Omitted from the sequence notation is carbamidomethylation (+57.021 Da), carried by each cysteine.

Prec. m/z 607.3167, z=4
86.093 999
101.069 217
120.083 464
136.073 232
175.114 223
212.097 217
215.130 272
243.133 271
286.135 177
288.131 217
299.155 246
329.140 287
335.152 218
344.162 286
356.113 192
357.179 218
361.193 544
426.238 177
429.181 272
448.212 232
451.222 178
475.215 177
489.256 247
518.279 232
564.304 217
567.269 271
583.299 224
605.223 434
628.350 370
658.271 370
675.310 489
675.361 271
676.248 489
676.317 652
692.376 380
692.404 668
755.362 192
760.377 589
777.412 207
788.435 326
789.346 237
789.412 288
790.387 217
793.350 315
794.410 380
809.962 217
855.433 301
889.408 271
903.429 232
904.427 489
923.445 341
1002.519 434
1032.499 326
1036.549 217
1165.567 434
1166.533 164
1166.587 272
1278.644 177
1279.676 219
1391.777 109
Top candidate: LEAYQHLFYLLQTNPTYLAK
Probability: 0.90
Mods: none | Molecular formula: C116H172N26O31 | Calculated monoisotopic mass: 2425.2682 Da | Mass error: -12.6 ppm | Share of listed intensity explained: 26% | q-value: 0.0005 | Protein: Ras GTPase-activating-like protein IQGAP1 (IQGAP1, P46940) | Organism: Homo sapiens | Measured neutral mass: 2425.238 Da
Peak labels:
- 101.069: imm Q
- 120.083: imm F
- 136.073: imm Y
- 243.133: b2
- 518.279: y9++
- 583.299: b9++
- 675.361: y6-NH3
- 692.404: y6
- 777.412: y13-H2O++
- 788.435: y7-H2O
- 789.412: y7-NH3
- 855.433: b7
- 1002.519: b8
- 1165.567: b9
- 1278.644: b10

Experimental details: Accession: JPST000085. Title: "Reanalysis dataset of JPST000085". Species sampled: Homo sapiens. Proteins were proteolysed with trypsin. The instrument used was TripleTOF 5600.